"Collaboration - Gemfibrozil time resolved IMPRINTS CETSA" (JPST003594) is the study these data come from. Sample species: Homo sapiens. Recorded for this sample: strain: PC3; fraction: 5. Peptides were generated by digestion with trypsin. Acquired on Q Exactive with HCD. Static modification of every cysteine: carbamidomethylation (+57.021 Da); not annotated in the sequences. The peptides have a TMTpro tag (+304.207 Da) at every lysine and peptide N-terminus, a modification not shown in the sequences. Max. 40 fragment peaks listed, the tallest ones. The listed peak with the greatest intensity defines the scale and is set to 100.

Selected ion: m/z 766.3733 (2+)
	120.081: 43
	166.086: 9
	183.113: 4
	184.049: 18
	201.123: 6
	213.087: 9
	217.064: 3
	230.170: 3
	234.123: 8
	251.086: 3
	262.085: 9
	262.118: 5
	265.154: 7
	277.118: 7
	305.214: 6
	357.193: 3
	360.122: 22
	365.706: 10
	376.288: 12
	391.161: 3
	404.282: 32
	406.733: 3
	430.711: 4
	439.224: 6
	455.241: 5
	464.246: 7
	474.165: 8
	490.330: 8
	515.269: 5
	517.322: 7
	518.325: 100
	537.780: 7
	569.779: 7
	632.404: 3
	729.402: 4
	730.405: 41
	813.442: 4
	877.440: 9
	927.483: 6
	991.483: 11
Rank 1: VNPDM(ox)NFEVF
Probability: 99%
Formula: C63[13C]7H103N13[15N]2O21S
Precursor mass error: -1.9 ppm
Intensity explained: 77%
Protein: Ras-related GTP-binding protein C (RRAGC, Q9HB90)
Protein positions: 167-176
Protein's organism: Homo sapiens
Neutral mass: 1530.732 Da
Termini: one end was not made by the enzyme
Fragment annotation:
immonium F 120.081
y1 166.086
PD internal 213.087
NF-CO internal 234.123
M(ox)N internal 262.085
NF internal 262.118
y2 265.154
FE internal 277.118
whole tag 305.214
PDM(ox) internal 360.122
a1 376.288
NFE internal 391.161
b1 404.282
NPDM(ox) internal 474.165
a2 490.330
b2 518.325
b4 730.405
b5-CH4SO 813.442
b5 877.440
b6-CH4SO 927.483
b6 991.483